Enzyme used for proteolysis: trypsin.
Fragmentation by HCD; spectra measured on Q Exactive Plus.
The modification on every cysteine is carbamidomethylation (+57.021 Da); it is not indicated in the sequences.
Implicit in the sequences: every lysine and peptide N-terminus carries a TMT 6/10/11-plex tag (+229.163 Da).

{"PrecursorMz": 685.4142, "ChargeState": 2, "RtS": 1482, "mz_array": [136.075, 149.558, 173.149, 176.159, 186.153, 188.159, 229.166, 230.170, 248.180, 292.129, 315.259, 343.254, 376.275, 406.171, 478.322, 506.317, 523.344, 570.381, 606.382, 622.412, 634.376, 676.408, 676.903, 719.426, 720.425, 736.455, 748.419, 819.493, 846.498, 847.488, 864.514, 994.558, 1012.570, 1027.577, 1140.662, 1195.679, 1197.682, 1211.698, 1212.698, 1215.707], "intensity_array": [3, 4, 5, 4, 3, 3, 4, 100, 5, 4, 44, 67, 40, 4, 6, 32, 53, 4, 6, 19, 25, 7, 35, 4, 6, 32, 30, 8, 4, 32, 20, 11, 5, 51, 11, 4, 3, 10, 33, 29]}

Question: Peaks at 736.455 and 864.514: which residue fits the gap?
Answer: With a residue mass of 128.059, glutamine (Q) matches the gap of 128.059.

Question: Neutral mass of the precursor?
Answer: That works out to 1368.814 Da: (m/z − 1.00728) × 2.

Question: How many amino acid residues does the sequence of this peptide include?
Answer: It contains 7 residues.

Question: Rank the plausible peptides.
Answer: IYQNVFK, 0.99

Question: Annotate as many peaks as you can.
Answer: imm Y 136.08, cleaved tag 230.17, YQ internal 292.13, a_1 315.26, b_1 343.25, y_1 376.28, YQN internal 406.17, a_2 478.32, b_2 506.32, y_2 523.34, a_3 606.38, y_3 622.41, b_3 634.38, p-H2O++ 676.41, p-NH3++ 676.90, y_4-NH3 719.43, a_4 720.43, y_4 736.46, b_4 748.42, a_5 819.49, b_5 847.49, y_5 864.51, b_6 994.56, y_6 1027.58

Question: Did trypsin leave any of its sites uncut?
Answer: Missed sites: 0.